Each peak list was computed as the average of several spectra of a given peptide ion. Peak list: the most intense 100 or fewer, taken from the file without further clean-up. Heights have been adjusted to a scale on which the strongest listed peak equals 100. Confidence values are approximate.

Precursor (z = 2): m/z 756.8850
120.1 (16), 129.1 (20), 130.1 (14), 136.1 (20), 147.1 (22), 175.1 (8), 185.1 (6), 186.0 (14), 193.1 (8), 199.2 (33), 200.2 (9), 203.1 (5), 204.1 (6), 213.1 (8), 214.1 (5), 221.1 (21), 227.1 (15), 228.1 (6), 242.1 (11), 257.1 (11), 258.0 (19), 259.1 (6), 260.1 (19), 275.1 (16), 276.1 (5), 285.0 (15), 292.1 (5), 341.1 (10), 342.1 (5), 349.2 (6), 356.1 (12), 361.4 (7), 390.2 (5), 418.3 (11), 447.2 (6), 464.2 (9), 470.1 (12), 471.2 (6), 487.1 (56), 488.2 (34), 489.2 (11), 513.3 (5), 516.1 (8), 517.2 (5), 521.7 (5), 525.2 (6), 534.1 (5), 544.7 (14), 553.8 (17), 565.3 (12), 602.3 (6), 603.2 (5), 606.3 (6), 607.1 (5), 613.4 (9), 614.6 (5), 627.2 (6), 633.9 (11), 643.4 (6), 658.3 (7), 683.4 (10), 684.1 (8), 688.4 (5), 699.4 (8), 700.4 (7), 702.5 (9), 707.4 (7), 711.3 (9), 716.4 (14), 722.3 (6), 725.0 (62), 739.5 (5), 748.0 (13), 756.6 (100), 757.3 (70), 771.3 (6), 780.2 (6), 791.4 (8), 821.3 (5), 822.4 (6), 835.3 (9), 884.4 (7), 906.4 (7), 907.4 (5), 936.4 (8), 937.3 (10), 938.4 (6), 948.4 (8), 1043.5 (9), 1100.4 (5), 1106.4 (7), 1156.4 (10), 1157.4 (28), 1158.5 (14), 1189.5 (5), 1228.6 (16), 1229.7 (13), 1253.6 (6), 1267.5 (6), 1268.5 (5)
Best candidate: M[Oxidation]HANHDLITGFLK
Probability: 99%
Modifications: oxidation on M1
Bond coverage: 12 of 12
Fragment assignments:
- y1-18, 129.1
- y1, 147.1
- y2-18, 242.1
- a2, 257.1
- y2, 260.1
- b2, 285.0
- b3, 356.1
- y4-17, 447.2
- y4, 464.2
- b4, 470.1
- y9-18^2, 513.3
- y5, 565.3
- b5, 607.1
- y12^2, 683.4
- b6, 722.3
- prec-18^2, 748.0
- y7, 791.4
- b7, 835.3
- y8, 906.4
- y8 iso1, 907.4
- b8, 948.4
- y9, 1043.5
- b10, 1106.4
- y10, 1157.4
- y10 iso1, 1158.5
- y11, 1228.6
- y11 iso1, 1229.7
- b11, 1253.6

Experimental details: Origin (species): Zea mays. Fragmentation: HCD. Low-resolution MS/MS; allow 0.5 m/z on fragment masses.